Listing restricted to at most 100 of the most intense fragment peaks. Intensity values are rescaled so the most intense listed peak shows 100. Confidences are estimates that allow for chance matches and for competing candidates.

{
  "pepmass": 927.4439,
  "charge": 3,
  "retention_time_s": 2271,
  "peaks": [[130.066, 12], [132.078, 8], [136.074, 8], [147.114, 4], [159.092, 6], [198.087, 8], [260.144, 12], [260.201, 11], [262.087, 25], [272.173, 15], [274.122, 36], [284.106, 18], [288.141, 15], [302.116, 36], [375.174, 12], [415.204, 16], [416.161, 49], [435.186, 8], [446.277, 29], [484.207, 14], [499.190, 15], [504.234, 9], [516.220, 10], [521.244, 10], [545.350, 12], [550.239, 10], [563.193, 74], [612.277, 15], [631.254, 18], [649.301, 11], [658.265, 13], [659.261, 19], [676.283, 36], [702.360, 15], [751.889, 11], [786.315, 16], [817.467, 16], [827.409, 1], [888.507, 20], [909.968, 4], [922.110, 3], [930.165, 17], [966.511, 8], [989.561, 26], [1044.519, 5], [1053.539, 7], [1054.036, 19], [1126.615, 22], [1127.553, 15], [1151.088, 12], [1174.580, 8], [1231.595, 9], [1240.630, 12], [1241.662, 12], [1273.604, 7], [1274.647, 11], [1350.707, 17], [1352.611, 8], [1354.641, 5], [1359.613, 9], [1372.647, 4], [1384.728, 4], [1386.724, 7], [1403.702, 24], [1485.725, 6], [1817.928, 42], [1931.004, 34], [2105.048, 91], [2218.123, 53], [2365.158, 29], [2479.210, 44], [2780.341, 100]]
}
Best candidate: DWNM(+15.99)LC(+71.04)ITDVVYNHTAANSVWIK [0.99]
Theoretical neutral mass: 2779.3098 Da
Mass error: +0.0 ppm
Bonds covered: 17 of 22
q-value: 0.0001
Source protein: Glycogen debranching enzyme (agla, A0A8C4DB78)
Location: 220-242
Observed mass: 2779.310 Da
Ion assignments:
147.114	y1 +K
260.201	y2 +I
446.277	y3 +W
545.350	y4 +V
817.467	y7 +ANS
888.507	y8 +A
989.561	y9 +T
1126.615	y10 +H
1240.630	y11 +N
1403.702	y12 +Y
702.360	y12++
751.889	y13++ +V
1817.928	y16 +TDV
1931.004	y17 +I
2105.048	y18 +C(+71.04)
2218.123	y19 +L
2365.158	y20 +M(+15.99)
2479.210	y21 +N
302.116	b2 +DW
416.161	b3 +N
563.193	b4 +M(+15.99)
676.283	b5 +L
1485.725	y13-NH3
1044.519	y18-NH3++
1174.580	y20-NH3++
1231.595	y21-NH3++
284.106	b2-H2O
612.277	b5-CH4SO
658.265	b5-H2O
659.261	b5-NH3
1359.613	b11-H2O
274.122	a2
2780.341	precursor
260.144	internal LC(+71.04)-CO
262.087	internal NM(+15.99)
288.141	internal LC(+71.04)
375.174	internal NM(+15.99)L
516.220	internal YNHT
136.074	immonium Y
159.092	immonium W

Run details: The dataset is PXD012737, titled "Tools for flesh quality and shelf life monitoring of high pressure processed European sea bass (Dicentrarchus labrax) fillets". Taxon: Dicentrarchus labrax. The sample: run type: pooled QC. The protease used was trypsin. The mass spectrometer was TripleTOF 5600.